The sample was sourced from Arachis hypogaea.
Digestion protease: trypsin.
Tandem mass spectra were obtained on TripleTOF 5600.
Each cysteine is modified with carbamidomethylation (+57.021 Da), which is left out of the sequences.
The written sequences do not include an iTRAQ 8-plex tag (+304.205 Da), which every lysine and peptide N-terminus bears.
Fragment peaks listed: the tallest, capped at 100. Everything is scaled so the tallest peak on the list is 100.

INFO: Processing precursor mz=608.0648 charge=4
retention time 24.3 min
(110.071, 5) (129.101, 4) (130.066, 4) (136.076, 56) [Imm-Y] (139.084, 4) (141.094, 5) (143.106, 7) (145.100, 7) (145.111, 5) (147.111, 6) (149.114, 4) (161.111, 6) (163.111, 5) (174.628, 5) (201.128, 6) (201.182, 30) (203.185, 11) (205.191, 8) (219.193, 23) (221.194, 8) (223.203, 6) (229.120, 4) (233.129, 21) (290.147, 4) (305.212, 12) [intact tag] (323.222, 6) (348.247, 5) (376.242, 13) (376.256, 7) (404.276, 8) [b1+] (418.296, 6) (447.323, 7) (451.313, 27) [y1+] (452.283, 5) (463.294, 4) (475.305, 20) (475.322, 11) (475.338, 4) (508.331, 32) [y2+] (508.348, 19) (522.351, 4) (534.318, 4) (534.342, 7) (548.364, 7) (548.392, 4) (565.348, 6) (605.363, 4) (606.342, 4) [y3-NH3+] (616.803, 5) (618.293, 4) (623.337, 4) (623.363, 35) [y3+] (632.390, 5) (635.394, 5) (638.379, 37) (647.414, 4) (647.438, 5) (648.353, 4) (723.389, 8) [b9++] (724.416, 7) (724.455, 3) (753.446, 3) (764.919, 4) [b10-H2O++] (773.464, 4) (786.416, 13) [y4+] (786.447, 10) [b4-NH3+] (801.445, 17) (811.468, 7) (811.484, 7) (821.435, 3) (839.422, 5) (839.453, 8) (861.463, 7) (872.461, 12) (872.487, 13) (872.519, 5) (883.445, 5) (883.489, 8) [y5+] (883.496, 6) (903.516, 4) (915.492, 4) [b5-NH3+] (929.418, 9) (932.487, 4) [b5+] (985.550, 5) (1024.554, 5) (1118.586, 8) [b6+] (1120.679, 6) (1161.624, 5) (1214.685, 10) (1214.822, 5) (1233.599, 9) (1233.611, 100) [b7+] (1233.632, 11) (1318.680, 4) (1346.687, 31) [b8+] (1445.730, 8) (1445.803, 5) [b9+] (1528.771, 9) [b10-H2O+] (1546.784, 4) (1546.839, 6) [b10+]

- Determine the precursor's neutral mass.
  2428.230 Da. Working: subtract the proton mass 1.00728 from the m/z, then multiply by 4.

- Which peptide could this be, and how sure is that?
  VNREEWDIVTPYN[+0.9840]GK
Match probability: 99%

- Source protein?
  Uncharacterized protein (Ahy_B10g106080, A0A444X9S3), residues 122 to 136 (other genes whose proteins hold it: 1).

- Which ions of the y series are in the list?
  y1, y2, y3, y4 and y5.